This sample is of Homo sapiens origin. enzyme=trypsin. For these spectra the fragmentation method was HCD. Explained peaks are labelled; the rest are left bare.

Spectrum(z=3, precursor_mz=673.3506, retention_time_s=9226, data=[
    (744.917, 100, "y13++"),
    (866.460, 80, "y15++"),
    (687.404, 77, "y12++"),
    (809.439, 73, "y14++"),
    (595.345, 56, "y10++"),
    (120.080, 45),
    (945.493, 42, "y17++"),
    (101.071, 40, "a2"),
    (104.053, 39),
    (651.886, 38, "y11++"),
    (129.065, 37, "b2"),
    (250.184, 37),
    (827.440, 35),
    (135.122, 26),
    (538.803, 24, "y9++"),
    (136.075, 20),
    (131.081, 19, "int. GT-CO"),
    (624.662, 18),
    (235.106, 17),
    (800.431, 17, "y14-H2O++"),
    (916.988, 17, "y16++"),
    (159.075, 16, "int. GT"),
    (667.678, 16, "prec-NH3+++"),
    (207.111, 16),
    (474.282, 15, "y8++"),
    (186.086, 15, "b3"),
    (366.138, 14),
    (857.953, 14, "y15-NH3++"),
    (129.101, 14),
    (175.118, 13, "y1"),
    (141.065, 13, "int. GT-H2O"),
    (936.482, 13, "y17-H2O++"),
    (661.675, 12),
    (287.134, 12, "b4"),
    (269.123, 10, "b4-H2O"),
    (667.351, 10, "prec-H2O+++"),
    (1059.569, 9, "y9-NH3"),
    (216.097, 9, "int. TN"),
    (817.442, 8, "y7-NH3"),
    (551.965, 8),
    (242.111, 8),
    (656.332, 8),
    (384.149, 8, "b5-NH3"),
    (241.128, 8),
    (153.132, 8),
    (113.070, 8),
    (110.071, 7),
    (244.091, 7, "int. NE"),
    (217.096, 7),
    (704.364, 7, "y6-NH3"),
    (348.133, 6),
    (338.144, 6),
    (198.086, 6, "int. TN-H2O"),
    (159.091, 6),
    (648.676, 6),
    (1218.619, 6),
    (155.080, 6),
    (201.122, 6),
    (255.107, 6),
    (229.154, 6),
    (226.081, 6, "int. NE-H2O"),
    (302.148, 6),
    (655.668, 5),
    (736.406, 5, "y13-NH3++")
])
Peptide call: GAGTNEDALIEILTTRTSR
Posterior probability: 99%
Chemical formula: C83H144N26O32
Theoretical neutral mass: 2017.0440 Da
Bonds covered: 11 of 18
Source protein: Annexin A3 (ANXA3, P12429)
Neutral mass: 2017.030 Da